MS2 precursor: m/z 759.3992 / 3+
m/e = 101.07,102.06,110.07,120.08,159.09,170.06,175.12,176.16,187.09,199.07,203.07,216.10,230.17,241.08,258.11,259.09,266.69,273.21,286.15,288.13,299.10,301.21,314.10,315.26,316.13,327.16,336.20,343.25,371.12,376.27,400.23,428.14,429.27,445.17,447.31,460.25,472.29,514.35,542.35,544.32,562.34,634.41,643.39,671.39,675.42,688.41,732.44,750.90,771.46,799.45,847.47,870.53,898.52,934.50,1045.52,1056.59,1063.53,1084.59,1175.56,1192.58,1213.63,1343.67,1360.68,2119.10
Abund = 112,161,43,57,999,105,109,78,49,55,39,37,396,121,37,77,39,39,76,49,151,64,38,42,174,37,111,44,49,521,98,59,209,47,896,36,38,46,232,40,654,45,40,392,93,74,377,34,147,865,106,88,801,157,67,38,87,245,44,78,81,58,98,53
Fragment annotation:
mz,ion
376.27,y1 +K[+229.1629]
447.31,y2 +A
562.34,y3 +D
675.42,y4 +L
732.44,y5 +G
847.47,y6 +D
934.50,y7 +S
1063.53,y8 +E
1192.58,y9 +E
301.21,b1 +[+229.1629]-A
429.27,b2 +Q
542.35,b3 +L
671.39,b4 +E
799.45,b5 +Q
898.52,b6 +V
1084.59,b7 +W
544.32,y3-H2O
1045.52,y8-H2O
1175.56,y9-NH3
273.21,a1
514.35,a3
643.39,a4
771.46,a5
870.53,a6
203.07,internal-SD
241.08,internal-EE-H2O
258.11,internal-EQ
259.09,internal-EE
286.15,internal-VW
288.13,internal-WE-CO
316.13,internal-WE
445.17,internal-WEE
101.07,Imm-Q
102.06,Imm-E
159.09,Imm-W
230.17,cleaved tag
Possible sequences:
- [+229.1629]-AQLEQVWEESDGLDAK[+229.1629] (very high)
PTMs: a TMT 6/10/11-plex tag on the N-terminus and a TMT 6/10/11-plex tag on K16
Precursor mass error: +0.9 ppm
Share of listed intensity explained: 83%
From protein: EF-hand domain-containing protein (NEMVEDRAFT_v1g98857, A7RZI2)
Position in protein: 214-229
Protein's organism: Nematostella vectensis
Order not fixed by the main ion series: none

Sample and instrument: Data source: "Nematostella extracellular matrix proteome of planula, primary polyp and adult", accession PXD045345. The biological source of the sample is Nematostella vectensis. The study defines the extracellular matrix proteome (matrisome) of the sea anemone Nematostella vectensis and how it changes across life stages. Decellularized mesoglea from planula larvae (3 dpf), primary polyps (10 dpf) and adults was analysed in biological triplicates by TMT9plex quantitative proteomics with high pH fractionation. Sample details: material: decellularized mesoglea (extracellular matrix). Protein cleavage by trypsin. Mass spectrometer used: Q Exactive.